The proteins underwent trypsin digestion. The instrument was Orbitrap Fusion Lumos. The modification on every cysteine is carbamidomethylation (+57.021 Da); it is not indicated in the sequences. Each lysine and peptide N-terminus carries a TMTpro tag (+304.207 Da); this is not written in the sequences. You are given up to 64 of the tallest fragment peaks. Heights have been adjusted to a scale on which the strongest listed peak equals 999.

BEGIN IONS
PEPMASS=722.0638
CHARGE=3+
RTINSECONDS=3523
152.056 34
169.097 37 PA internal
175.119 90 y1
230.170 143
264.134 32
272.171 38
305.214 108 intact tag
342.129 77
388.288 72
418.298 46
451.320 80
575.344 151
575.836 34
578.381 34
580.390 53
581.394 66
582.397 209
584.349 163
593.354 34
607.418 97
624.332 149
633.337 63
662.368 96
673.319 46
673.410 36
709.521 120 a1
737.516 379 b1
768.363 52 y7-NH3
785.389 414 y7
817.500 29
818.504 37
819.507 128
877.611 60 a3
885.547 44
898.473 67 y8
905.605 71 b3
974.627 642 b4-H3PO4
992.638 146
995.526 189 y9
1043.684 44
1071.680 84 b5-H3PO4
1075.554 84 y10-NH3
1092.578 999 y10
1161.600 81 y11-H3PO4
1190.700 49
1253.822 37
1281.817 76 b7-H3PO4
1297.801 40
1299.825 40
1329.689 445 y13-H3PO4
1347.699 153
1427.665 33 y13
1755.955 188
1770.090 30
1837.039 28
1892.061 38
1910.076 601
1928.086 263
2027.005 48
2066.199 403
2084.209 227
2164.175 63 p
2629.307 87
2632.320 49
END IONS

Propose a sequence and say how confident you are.
KPAS(+79.97)PPLPAGQQER - almost certain, 99%